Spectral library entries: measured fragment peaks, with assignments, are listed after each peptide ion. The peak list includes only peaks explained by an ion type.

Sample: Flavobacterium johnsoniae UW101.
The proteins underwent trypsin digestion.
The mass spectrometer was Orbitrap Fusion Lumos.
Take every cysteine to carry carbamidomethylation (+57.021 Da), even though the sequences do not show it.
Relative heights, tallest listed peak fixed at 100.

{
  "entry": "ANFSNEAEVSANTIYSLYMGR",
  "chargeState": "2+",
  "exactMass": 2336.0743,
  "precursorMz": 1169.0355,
  "mass": [1375.6581, 1474.7250, 889.4189, 1288.6266, 1603.7655, 726.3566, 1217.5900, 1674.8018, 526.2419, 186.0865, 1002.5022, 1103.5493, 363.1793, 232.1395, 639.3258, 663.2701, 1358.6398, 333.1545, 175.1181, 646.2441, 244.0919, 315.1290, 1586.7542, 1803.8433, 1357.6473, 717.2815, 349.1494, 331.1231, 169.0599, 1200.5669, 1585.7548, 1457.7097, 346.1524, 846.3228, 202.0813, 297.1181, 403.1605, 478.1918, 262.1175, 1917.8851, 1657.7836, 1456.7129, 444.1713, 331.1396, 402.1611, 863.3474, 158.0915, 215.1131],
  "RelativeIntensity": [100, 45, 38, 32, 30, 26, 26, 25, 23, 22, 15, 15, 14, 11, 10, 10, 10, 9, 9, 9, 8, 7, 7, 6, 6, 6, 5, 5, 5, 5, 5, 5, 5, 4, 4, 4, 4, 4, 4, 4, 4, 4, 4, 3, 3, 3, 3, 3],
  "annotation": ["y12", "y13", "y7", "y11", "y14", "y6", "y10", "y15", "y4", "b2", "y8", "y9", "y3", "y2", "y5", "b6", "y12-NH3", "b3", "y1", "b6-NH3", "int NE", "int NEA", "y14-NH3", "y16", "y12-H2O", "b7-NH3", "int NFS", "int SNE", "b2-NH3", "y10-NH3", "y14-H2O", "y13-NH3", "y3-NH3", "b8-NH3", "int SN", "int NEA-H2O", "b4-NH3", "int FSNE", "int NF", "y17", "y15-NH3", "y13-H2O", "int NEAE", "int NFS-H2O", "int SNEA", "b8", "a2", "y2-NH3"]
}
Confidence: 0.99

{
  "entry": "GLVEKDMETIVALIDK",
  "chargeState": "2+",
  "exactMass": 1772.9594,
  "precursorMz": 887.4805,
  "mass": [262.1383, 171.1118, 143.1169, 1116.5541, 270.1795, 375.2216, 559.3422, 147.1119, 985.4602, 1003.4726, 1247.6466, 488.3055, 549.7745, 1098.5461, 658.4093, 284.1955, 642.3437],
  "RelativeIntensity": [100, 89, 60, 50, 46, 46, 45, 44, 38, 37, 35, 33, 27, 27, 25, 21, 20],
  "annotation": ["y2", "b2", "a2", "b10", "b3", "y3", "y5", "y1", "b9-H2O", "b9", "y11", "y4", "b10-H2O(2+)", "b10-H2O", "y6", "int IVA", "b6"]
}
Confidence: 0.99